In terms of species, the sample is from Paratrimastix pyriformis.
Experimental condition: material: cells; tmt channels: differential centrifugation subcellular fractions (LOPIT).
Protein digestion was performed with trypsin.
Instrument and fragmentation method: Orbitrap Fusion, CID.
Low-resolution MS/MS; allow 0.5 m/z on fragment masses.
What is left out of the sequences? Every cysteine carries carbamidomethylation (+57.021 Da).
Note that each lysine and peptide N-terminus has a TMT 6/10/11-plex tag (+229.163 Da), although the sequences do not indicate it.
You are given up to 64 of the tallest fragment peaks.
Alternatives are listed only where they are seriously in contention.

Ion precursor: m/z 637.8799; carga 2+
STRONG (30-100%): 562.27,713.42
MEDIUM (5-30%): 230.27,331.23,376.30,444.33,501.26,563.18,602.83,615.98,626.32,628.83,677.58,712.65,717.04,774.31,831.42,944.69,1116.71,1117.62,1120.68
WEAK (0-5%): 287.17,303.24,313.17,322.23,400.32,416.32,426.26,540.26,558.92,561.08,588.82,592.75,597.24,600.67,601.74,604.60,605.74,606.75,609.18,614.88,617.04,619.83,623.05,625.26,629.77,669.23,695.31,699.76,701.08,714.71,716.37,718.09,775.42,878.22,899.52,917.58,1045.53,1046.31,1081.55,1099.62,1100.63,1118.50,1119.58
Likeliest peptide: TLGPDWK (confidence 0.99)
Calculated monoisotopic mass: 1273.7436 Da
Precursor error: +1.3 ppm
Share of listed intensity explained: 65%
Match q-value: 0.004
Taxon: Paratrimastix pyriformis
Neutral mass: 1273.745 Da
Peptide ends: one end was not made by the enzyme
Stretches of unproven order: none
Peak assignments: a1 = 303.24; b1 = 331.23; y1 = 376.30; b2-18 = 426.26; b2 = 444.33; b3 = 501.26; y2 = 562.27; y2+i = 563.18; precursor-18^2 = 628.83; y3 = 677.58; b5 = 713.42; y4 = 774.31; y4+i = 775.42; y5 = 831.42; b6 = 899.52; y6 = 944.69